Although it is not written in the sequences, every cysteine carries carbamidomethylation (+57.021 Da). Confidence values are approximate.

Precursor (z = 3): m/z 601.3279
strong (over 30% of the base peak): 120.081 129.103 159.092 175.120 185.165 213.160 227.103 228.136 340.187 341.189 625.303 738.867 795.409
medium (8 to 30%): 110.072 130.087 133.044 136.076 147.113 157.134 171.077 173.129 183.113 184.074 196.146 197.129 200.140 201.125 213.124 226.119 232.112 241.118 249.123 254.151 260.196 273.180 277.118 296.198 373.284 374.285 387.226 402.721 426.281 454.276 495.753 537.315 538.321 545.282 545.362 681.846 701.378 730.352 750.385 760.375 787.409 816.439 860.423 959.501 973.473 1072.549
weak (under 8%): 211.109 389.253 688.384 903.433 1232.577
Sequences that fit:
* LVLNICVGESGDRLTR [secure, 99%]
PTMs: only the fixed ones
Elemental formula: C75H132N24O25S
Explained intensity: 39%
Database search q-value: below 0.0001
Protein: Large ribosomal subunit protein uL5 (rpl-11, Q7RVN0)
Residues: 19-34
Taxon: Neurospora crassa
Order not shown by the fragments: L1-V2, G8-E9, S10-D12, L14-T15
Fragment matches: y1 (175.120), y3 (389.253), y4^2+ (273.180), y7^2+ (402.721), y9^2+ (495.753), y10^2+ (545.282), y11^2+ (625.303), y12^2+ (681.846), y13^2+ (738.867), y14^2+ (795.409), b2 (213.160), y7-17 (787.409), y9-17 (973.473), y10-17 (1072.549), y11-17 (1232.577), y13-17^2+ (730.352), a2 (185.165), immonium C(cam) (133.044)

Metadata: Derived from Neurospora crassa. The sample: strain: FGSC 2489; genotype: wild type; medium: Vogel's salts, pre-grown on 2% sucrose; treatment: D-xylose; dose: 2 mM; time: 2 minute. Protease: trypsin. Instrument of acquisition: Q Exactive.